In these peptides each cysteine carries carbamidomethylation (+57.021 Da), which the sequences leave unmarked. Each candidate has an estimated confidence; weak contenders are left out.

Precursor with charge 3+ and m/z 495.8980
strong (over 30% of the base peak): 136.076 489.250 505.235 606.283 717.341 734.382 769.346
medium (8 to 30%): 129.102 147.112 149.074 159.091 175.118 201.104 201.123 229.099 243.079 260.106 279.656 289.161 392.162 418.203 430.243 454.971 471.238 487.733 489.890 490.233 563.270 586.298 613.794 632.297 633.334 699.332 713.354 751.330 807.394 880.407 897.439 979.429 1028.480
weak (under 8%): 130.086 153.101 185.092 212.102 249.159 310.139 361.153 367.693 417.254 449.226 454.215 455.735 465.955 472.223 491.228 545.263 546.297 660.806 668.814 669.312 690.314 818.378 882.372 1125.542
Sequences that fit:
#1 KMQTPMYTSENR (99%)
PTMs: none; Explained intensity: 59%; Bond coverage: 8 of 11; Taxon: Homo sapiens; Neutral mass: 1484.672 Da; Order taken from the database: K1-T4
Assigned peaks: 136.076 = imm Y, 175.118 = y1, 201.104 = internal-PM-CO, 229.099 = internal-PM, 260.106 = internal-MQ, 289.161 = y2, 361.153 = internal-MQT, 392.162 = internal-PMY, 418.203 = y3, 471.238 = b4-H2O, 472.223 = b4-NH3, 489.250 = b4, 489.890 = p-H2O^3, 491.228 = b8^2, 505.235 = y4, 586.298 = b5, 606.283 = y5, 699.332 = b6-H2O, 717.341 = b6, 751.330 = y6-H2O, 769.346 = y6, 880.407 = b7, 882.372 = y7-H2O, 979.429 = y8-H2O

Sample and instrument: Taxonomy: Homo sapiens. Protease: trypsin. Fragmentation technique: HCD.